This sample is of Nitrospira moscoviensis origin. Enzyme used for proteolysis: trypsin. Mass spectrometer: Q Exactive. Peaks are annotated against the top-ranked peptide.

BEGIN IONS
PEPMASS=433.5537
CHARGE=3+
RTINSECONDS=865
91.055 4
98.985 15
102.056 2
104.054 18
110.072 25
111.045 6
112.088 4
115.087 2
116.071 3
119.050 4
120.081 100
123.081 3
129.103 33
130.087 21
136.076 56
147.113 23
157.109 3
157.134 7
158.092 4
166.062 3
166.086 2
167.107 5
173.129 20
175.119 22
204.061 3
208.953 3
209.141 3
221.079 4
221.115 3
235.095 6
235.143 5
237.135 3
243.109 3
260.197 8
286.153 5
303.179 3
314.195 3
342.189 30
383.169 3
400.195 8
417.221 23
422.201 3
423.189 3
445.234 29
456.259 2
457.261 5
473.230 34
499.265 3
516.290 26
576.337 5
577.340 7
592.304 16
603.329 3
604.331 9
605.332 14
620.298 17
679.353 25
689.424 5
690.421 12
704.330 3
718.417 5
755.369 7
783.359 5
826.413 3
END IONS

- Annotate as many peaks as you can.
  {"y1 +R": 175.12, "y2 +Q": 303.18, "y3 +N": 417.22, "y4 +V": 516.29, "y5 +Y": 679.35, "b3 +RAN": 342.19, "b4 +M": 473.23, "b5 +F": 620.30, "b6 +Y": 783.36, "y1-H2O": 157.11, "y1-NH3": 158.09, "y2-NH3": 286.15, "y3-NH3": 400.20, "y4-NH3": 499.27, "a3": 314.20, "a4": 445.23, "a5": 592.30, "a6": 755.37, "int. NQ": 243.11, "imm M": 104.05, "imm R-NH3": 112.09, "imm F": 120.08, "imm Y": 136.08}

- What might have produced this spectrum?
  1) RANMFYVNQR	high

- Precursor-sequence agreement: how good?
  The theoretical m/z is 433.5523, which gives an error of +3.3 ppm.

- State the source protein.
  Small ribosomal subunit protein uS2 (rpsB, A0A0K2GB56), residues 86 to 95.